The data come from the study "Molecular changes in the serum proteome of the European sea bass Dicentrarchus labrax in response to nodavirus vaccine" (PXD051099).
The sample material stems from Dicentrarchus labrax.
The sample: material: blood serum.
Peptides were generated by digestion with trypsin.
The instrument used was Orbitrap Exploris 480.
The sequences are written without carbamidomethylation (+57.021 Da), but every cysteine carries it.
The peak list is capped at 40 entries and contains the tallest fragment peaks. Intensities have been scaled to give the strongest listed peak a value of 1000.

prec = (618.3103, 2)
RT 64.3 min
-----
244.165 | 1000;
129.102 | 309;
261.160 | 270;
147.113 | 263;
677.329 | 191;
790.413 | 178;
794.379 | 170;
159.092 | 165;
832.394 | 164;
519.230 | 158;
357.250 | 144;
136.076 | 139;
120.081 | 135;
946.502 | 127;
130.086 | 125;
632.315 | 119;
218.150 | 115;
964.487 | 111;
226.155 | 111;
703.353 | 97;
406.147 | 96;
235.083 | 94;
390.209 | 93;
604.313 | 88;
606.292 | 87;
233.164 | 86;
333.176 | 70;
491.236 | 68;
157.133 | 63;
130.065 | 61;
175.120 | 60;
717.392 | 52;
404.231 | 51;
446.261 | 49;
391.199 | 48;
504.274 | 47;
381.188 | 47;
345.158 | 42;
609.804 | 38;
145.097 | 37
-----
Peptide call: HN[-17.0265]GNLLAEWAK 0.55; alternatively HNGN[-17.0265]LLAEWAK 0.15
The site of the modification is ambiguous.
Precursor neutral mass: 1234.606 Da
What each peak is, assuming the first:
-----
244.165 | 1000 [?];
129.102 | 309 [y1-H2O];
261.160 | 270 [?];
147.113 | 263 [y1];
677.329 | 191 [?];
790.413 | 178 [?];
794.379 | 170 [?];
159.092 | 165 [Imm-W];
832.394 | 164 [b8];
519.230 | 158 [b5];
357.250 | 144 [?];
136.076 | 139 [?];
120.081 | 135 [?];
946.502 | 127 [?];
130.086 | 125 [y1-NH3];
632.315 | 119 [b6];
218.150 | 115 [y2];
964.487 | 111 [?];
226.155 | 111 [?];
703.353 | 97 [b7];
406.147 | 96 [b4];
235.083 | 94 [b2];
390.209 | 93 [?];
604.313 | 88 [y5];
606.292 | 87 [?];
233.164 | 86 [?];
333.176 | 70 [?];
491.236 | 68 [a5];
157.133 | 63 [?];
130.065 | 61 [?];
175.120 | 60 [?];
717.392 | 52 [y6];
404.231 | 51 [y3];
446.261 | 49 [?];
391.199 | 48 [?];
504.274 | 47 [?];
381.188 | 47 [?];
345.158 | 42 [?];
609.804 | 38 [precursor-NH3^2];
145.097 | 37 [?]
-----